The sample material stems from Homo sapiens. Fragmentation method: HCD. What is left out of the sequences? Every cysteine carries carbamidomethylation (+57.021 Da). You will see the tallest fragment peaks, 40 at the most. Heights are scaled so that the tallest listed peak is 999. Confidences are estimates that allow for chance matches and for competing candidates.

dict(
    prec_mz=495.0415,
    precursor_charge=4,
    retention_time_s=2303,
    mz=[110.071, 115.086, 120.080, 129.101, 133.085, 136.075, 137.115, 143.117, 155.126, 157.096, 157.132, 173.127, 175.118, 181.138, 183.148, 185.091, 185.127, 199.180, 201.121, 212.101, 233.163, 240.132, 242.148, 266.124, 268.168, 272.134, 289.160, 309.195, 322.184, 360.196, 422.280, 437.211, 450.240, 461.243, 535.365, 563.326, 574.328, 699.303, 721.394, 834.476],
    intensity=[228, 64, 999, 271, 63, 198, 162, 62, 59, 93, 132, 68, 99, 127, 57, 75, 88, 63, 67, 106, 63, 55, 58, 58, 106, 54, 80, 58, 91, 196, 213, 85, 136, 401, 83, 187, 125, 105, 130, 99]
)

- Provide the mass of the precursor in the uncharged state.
  That works out to 1976.137 Da: (m/z − 1.00728) × 4.

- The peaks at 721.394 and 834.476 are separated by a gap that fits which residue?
  The match is leucine or isoleucine (L/I): gap 113.082, residue mass 113.084.

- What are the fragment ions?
  - y1, 175.118
- y2, 289.160
- y3, 360.196
- y4, 461.243
- y5, 574.328
- y6, 721.394
- y7, 834.476
- b2, 185.127
- b3, 322.184
- b4, 450.240
- b5, 563.326
- y2-NH3, 272.134
- a2, 157.132
- int PN, 212.101
- int QL, 242.148
- int HQ, 266.124
- H immonium, 110.071
- F immonium, 120.080

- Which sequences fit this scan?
  LAHQLPNLQKLFLTANR, probability 0.99

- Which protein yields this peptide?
  F-box/LRR-repeat protein 4 (FBXL4, Q9UKA2), residues 528 to 544.

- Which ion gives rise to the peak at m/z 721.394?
  m/z 721.394 is identified as y6, representing the last 6 residues (FLTANR), charge 1+.

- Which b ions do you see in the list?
  b2, b3, b4 and b5.

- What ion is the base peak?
  Identity of m/z 120.080: F immonium - the immonium ion of phenylalanine.